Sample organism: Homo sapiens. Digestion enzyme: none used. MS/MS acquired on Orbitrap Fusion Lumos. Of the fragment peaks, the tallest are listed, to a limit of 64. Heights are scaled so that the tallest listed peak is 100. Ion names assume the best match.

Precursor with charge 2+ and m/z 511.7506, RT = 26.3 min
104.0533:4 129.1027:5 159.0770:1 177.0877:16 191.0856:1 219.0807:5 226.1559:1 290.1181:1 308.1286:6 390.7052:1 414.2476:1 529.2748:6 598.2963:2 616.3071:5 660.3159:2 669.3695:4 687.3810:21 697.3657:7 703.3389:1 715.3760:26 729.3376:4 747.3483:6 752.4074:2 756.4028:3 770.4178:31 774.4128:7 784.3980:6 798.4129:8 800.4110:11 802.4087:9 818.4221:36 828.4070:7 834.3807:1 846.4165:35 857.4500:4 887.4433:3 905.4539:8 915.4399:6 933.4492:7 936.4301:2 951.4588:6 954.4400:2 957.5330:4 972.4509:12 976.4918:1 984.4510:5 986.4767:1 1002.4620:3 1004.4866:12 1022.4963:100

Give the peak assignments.
104.0533 -> imm. M | 159.0770 -> y(2)-18 | 177.0877 -> y(2) | 290.1181 -> y(3)-18 | 308.1286 -> y(3) | 414.2476 -> b(3) | 529.2748 -> b(4) | 598.2963 -> b(5)-18 | 616.3071 -> b(5) | 687.3810 -> a(6) | 697.3657 -> b(6)-18 | 715.3760 -> b(6) | 818.4221 -> a(7) | 828.4070 -> b(7)-18 | 846.4165 -> b(7) | 905.4539 -> a(8) | 915.4399 -> b(8)-18 | 933.4492 -> b(8) | 1022.4963 -> parent

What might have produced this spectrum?
REKDSVMSA 99%